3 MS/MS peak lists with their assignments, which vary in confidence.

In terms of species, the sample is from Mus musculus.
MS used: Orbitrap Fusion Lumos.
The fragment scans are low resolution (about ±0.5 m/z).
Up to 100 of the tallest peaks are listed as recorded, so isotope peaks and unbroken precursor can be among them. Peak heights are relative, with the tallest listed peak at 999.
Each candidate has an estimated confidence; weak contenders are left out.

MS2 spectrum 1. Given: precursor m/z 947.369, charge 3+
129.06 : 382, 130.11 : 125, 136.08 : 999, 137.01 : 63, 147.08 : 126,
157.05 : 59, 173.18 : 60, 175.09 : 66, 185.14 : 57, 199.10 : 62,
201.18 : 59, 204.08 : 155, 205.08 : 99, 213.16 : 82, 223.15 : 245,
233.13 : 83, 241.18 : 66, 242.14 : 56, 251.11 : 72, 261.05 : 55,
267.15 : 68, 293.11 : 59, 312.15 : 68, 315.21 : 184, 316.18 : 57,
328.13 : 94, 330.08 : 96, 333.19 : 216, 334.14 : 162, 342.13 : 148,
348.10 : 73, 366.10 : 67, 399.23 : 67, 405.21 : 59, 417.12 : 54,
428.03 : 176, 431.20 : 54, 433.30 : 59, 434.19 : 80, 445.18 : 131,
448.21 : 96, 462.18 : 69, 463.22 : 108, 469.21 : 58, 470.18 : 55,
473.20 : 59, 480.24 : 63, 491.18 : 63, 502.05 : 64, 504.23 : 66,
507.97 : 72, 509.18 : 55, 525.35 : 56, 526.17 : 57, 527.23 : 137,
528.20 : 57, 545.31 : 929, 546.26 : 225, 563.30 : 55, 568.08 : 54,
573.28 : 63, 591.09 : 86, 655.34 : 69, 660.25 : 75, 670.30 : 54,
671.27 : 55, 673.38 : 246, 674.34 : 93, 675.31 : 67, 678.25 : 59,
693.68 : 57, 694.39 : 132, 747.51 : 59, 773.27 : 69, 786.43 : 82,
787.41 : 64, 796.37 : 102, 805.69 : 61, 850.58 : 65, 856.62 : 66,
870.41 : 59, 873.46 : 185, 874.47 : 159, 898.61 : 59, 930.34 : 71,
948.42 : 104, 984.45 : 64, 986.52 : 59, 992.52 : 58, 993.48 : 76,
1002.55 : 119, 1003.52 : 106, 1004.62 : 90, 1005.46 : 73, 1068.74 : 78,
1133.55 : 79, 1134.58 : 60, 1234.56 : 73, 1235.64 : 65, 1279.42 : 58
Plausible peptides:
1. (-h2o)-EESYESS(ph)GEHES(ph)LTMESLKPDEGK | doubtful, 35%
2. (-h2o)-EESYES(ph)SGEHES(ph)LTMESLKPDEGK | doubtful, 30%
3. (-h2o)-EESYES(ph)S(ph)GEHESLTMESLKPDEGK | doubtful, 25%
Localization is not certain.
Annotated peaks (top candidate): 129.06 y(1)-H2O, 136.08 immonium Y, 147.08 y(1), 204.08 y(2), 213.16 a(2), 223.15 b(2)-H2O, 241.18 b(2), 315.21 y(3)-H2O, 328.13 b(3), 333.19 y(3), 431.20 y(4)-NH3, 448.21 y(4), 463.22 a(4), 491.18 b(4), 527.23 y(5)-H2O, 528.20 y(5)-H2O 13C, 545.31 y(5), 546.26 y(5) 13C, 655.34 y(6)-H2O, 673.38 y(6), 786.43 y(7), 873.46 y(8), 1002.55 y(9), 1133.55 y(10), 1134.58 y(10) 13C, 1234.56 y(11), 1235.64 y(11) 13C

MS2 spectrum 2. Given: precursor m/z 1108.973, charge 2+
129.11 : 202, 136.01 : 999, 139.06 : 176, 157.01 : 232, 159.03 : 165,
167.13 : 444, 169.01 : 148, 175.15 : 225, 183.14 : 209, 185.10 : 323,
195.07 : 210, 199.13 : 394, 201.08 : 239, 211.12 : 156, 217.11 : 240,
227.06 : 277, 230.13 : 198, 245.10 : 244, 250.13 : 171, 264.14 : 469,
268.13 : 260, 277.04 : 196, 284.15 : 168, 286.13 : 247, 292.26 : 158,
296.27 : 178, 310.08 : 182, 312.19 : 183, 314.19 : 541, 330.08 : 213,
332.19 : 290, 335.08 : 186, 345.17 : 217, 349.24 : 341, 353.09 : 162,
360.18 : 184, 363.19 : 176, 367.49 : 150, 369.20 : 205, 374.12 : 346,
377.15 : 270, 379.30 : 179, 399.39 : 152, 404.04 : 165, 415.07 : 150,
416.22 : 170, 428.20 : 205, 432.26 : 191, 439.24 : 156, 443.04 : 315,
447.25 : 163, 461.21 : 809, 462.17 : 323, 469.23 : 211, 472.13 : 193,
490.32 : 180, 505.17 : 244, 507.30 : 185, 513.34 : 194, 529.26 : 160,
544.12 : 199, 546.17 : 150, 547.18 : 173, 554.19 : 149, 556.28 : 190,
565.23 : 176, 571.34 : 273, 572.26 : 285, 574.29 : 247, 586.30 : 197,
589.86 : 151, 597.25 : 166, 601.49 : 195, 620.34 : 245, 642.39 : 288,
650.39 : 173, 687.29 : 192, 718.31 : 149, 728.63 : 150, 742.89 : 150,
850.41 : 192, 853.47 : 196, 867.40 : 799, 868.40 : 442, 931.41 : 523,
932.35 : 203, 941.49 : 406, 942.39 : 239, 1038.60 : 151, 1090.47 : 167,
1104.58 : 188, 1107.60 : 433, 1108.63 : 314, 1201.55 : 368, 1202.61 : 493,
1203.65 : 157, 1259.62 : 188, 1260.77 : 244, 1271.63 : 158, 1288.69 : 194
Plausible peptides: not identified

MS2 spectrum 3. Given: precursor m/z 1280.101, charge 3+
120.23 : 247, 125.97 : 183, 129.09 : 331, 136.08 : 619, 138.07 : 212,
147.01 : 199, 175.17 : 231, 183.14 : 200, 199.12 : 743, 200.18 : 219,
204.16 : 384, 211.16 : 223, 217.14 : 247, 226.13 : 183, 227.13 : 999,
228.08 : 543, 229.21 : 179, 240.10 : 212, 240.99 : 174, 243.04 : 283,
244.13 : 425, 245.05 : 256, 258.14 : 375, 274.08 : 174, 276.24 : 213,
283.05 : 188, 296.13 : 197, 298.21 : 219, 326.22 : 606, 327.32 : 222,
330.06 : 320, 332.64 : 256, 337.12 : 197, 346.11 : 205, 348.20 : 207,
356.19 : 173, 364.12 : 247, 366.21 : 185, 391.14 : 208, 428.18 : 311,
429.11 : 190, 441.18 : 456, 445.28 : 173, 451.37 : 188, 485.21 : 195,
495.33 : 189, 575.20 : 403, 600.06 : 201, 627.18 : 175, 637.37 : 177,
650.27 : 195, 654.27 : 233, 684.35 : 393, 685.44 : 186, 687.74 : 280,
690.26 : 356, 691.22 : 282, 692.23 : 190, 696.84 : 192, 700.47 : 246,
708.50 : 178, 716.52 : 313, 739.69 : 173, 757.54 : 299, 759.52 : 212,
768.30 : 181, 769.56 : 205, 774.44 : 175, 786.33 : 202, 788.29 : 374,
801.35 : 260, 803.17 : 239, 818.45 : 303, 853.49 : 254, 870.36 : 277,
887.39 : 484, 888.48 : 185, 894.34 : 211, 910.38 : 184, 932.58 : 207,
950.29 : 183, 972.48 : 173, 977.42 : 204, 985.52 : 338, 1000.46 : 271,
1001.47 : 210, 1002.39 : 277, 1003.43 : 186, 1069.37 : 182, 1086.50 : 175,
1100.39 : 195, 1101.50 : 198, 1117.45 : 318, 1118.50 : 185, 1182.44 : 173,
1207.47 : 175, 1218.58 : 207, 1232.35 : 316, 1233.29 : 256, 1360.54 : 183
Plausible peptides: unknown